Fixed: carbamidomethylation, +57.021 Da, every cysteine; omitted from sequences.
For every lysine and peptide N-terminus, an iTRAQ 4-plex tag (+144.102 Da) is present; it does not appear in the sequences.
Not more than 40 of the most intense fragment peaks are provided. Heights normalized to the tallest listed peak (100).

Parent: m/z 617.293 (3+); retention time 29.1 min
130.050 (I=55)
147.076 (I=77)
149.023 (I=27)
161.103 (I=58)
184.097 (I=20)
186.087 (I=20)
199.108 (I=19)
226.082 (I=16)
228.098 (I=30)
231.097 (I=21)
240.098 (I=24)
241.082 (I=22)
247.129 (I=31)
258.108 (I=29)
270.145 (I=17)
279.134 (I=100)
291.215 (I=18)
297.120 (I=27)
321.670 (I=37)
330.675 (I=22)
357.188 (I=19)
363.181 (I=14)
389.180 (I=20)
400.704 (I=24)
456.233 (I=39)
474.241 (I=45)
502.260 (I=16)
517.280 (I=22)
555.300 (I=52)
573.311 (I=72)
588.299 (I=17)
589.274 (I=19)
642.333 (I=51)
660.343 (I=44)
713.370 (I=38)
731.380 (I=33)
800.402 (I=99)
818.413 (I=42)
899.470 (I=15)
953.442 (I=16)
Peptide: GQGSVSASVTEGQQNEQ
Certainty: probable, 90%
Mods: only the fixed ones
Elemental formula: C70[13C]3H120N23[15N]O32
Share of listed intensity explained: 54%
Bond coverage: 6 of 16
Protein match: Protein SEC13 homolog (SEC13, P55735)
Species: Homo sapiens
Order taken from the database: G1-S4, V9-E16
Peak identities:
* 800.40 = b8-H2O
* 147.08 = y1
* 573.31 = b5
* 130.05 = y1-NH3
* 555.30 = b5-H2O
* 642.33 = b6-H2O
* 474.24 = b4
* 660.34 = b6
* 818.41 = b8
* 456.23 = b4-H2O
* 713.37 = b7-H2O
* 731.38 = b7
* 258.11 = y2-H2O
* 231.10 = TE internal
* 186.09 = QG internal
* 899.47 = b9-H2O

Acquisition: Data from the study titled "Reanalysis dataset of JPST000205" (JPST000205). Taxonomy: Homo sapiens. Proteolysis was carried out with trypsin. MS instrument: LTQ Orbitrap Velos.